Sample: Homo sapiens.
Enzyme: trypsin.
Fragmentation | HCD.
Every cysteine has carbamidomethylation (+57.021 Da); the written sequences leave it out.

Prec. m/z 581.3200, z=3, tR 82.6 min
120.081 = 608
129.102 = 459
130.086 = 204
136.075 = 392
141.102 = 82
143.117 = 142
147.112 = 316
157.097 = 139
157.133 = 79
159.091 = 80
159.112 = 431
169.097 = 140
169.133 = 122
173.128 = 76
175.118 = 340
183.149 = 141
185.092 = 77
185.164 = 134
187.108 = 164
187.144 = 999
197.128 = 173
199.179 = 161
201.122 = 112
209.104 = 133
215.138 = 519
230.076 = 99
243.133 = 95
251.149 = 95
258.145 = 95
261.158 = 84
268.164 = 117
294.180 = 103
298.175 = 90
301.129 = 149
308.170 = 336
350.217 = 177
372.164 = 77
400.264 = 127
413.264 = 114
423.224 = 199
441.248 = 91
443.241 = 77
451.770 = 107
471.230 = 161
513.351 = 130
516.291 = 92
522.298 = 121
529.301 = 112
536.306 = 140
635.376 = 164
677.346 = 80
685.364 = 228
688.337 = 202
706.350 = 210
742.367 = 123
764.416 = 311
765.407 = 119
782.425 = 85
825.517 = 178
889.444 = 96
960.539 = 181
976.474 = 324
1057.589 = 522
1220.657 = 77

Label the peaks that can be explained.
y(1) +K at 147.112, y(3) +FE at 423.224, y(4) +L at 536.306, y(5) +V at 635.376, y(6) +Q(deam) at 764.416, y(8) +PV at 960.539, y(9) +P at 1057.589, y(9)²⁺ at 529.301, y(10) +Y at 1220.657, b(2) +TL at 215.138, b(5) +VAH at 522.298, b(6) +Y at 685.364, b(7) +P at 782.425, y(1)-H2O at 129.102, y(1)-NH3 at 130.086, y(2)-H2O at 258.145, b(2)-H2O at 197.128, a(2) at 187.144, internal AH at 209.104, internal LF at 261.158, internal PPV at 294.180, internal HY at 301.129, internal VAH at 308.170, internal AHY at 372.164, internal VAHY at 471.230, F immonium at 120.081, Y immonium at 136.075

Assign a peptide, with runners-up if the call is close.
TLVAHYPPVQ(deam)VLFEK
Assignment confidence: 99%
Other candidates: -

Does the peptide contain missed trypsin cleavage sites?
Zero.

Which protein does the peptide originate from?
DNA mismatch repair protein Msh6 (MSH6, P52701), residues 584 to 598.

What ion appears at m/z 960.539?
m/z 960.539 corresponds to y(8), i.e. the last 8 residues (PVQVLFEK), charge 1+.

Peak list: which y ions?
y1, y3, y4, y5, y6, y8, y9 and y10.